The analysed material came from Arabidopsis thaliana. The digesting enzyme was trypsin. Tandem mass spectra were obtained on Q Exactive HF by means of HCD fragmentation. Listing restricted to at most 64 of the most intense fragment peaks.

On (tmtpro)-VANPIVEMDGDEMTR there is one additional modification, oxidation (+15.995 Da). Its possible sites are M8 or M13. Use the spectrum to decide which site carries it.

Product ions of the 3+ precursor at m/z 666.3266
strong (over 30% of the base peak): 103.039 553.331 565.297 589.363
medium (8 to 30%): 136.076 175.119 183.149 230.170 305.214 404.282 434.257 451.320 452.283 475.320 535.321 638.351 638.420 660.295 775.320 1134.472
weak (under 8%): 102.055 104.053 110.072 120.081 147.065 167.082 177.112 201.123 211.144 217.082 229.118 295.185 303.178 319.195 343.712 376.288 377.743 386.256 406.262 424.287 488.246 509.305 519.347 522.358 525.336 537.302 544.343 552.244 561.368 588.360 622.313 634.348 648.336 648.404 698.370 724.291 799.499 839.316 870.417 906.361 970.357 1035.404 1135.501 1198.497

Putting the modification on M13 matches y(4) at 552.244, y(6) at 724.291 and y(7) at 839.316; putting it on M8 does not. The residue carrying it is M13: (tmtpro)-VANPIVEMDGDEM(ox)TR.

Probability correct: 99%
Marked peaks: 589.363 [b(3)], 660.295 [y(6)-CH4SO], 475.320 [b(2)], 1134.472 [y(10)-CH4SO], 404.282 [b(1)], 305.214 [whole tag], 775.320 [y(7)-CH4SO], 175.119 [y(1)], 488.246 [y(4)-CH4SO], 1035.404 [y(9)-CH4SO], 102.055 [E immonium], 906.361 [y(8)-CH4SO], 561.368 [a(3)], 724.291 [y(6)], 799.499 [b(5)], 104.053 [M immonium], 839.316 [y(7)], 552.244 [y(4)], 376.288 [a(1)], 970.357 [y(8)]